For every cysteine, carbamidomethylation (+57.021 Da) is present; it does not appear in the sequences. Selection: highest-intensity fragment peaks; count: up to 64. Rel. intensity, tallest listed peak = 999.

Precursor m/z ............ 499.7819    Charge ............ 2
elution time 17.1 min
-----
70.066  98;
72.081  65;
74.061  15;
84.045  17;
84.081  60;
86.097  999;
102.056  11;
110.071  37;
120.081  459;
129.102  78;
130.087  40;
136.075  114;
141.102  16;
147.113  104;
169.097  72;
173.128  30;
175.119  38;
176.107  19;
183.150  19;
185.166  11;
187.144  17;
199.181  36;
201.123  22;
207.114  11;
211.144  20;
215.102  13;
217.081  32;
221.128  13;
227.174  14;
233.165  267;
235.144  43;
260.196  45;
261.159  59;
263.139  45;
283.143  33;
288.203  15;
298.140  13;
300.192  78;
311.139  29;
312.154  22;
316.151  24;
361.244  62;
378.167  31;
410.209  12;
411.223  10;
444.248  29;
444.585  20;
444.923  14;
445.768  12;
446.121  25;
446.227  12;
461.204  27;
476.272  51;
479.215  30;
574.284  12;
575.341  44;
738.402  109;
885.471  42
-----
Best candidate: IFYVDTLK
Assignment confidence: secure, 99%
Alternative assignments: none
Mods: none
Molecular formula: C49H75N9O13
Error: +0.8 ppm
Bond coverage: 7 of 7
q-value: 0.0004
Source protein: WD repeat-containing protein 3 (WDR3, Q9UNX4)
Measured neutral mass: 997.549 Da
Order not shown by the fragments: none
Fragment assignments: 72.081 imm V | 74.061 imm T | 84.081 imm K-17 | 86.097 imm L/I | 120.081 imm F | 129.102 y1-18 | 130.087 y1-17 | 136.075 imm Y | 147.113 y1 | 215.102 VD internal | 217.081 DT internal | 233.165 a2 | 235.144 YV-28 internal | 260.196 y2 | 261.159 b2 | 263.139 YV internal | 283.143 FY-28 internal | 298.140 VDT-18 internal | 311.139 FY internal | 316.151 VDT internal | 361.244 y3 | 378.167 YVD internal | 410.209 FYV internal | 476.272 y4 | 479.215 YVDT internal | 575.341 y5 | 738.402 y6 | 885.471 y7

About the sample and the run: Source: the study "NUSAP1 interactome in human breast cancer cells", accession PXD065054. Sample from Homo sapiens. Anti-Flag magnetic bead IP from NETN lysate of MDA-MB-231 Flag-NUSAP1 cells (MG132 10 µM, 6 h); SDS-PAGE, in-gel trypsin digestion; nanoLC (EASY-nLC 1000) coupled to Q Exactive Plus; Proteome Discoverer. Recorded for this sample: strain: MDA-MB-231; material: cell lysate; genotype: stable Flag-NUSAP1 expression; health: triple-negative breast cancer; treatment: MG132; dose: 10 µM; time: 6 h; extract: anti-Flag immunoprecipitation. The protease here was trypsin. Fragmented using HCD.